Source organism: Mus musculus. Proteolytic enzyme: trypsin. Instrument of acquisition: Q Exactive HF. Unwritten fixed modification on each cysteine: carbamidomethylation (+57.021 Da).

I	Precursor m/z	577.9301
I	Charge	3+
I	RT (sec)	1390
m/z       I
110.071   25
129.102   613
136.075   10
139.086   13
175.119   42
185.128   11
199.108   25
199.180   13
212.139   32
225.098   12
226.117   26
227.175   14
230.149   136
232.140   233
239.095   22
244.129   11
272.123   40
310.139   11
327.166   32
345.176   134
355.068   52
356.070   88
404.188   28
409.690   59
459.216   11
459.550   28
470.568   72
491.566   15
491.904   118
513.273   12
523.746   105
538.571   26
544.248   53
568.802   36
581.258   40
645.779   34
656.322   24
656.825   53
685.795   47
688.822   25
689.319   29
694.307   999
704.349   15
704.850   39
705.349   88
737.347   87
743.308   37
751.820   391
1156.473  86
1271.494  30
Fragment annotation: 175.119: y1 +R; 232.140: y2 +G; 404.188: y4 +GN(deam); 409.690: y7^2+ +REE; 523.746: y9^2+ +LD; 581.258: y10^2+ +D; 645.779: y11^2+ +E; 694.307: y12^2+ +P; 751.820: y13^2+ +D; 544.248: y14^3+ +K; 230.149: b2 +TK; 345.176: b3 +D; 685.795: y12-NH3^2+; 743.308: y13-NH3^2+; 212.139: b2-H2O; 327.166: b3-H2O; 244.129: internal-KD
Shortlist:
* TKDPEDLDREEGN(deam)GR - 0.98
Chemical formula: C68H110N22O31
Precursor error: -1.3 ppm
Share of listed intensity explained: 58%
Protein: Nexilin (Nexn, Q7TPW1)
Taxon: Mus musculus
Neutral mass: 1730.768 Da
Stretches of unproven order: L7-D8, R9-E11, G12-N13